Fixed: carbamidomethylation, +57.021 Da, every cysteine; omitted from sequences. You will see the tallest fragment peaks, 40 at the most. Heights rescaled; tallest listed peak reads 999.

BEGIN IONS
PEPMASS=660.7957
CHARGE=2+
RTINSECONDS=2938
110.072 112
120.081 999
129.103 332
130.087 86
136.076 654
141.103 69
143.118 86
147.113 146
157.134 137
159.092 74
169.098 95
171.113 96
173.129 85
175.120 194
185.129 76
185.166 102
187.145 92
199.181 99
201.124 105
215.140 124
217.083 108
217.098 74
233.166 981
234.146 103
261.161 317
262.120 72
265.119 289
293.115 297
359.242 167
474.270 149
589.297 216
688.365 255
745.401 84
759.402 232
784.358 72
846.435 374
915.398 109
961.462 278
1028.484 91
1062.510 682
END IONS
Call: YEIMMDEYVK
Confidence in the match: 0.90
Also possible: -
PTMs: none | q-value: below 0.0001 | Neutral mass: 1319.577 Da | Stretches of unproven order: Y1-E2, M5-V9
Assigned peaks: 147.113 is y1, 784.358 is y6, 915.398 is y7, 1028.484 is y8, 293.115 is b2, 129.103 is y1-H2O, 130.087 is y1-NH3, 265.119 is a2, 136.076 is Imm-Y

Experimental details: Sample conditions: organism: mouse cecal microbiota; treatment: 100% U-13C glucose labelling; medium: deoxygenated M9 medium with 0.3 g/L sodium thioglycolate; setting: anaerobic incubation. Proteins were digested with trypsin. MS2 spectra: HCD, acquired on Orbitrap Fusion Lumos.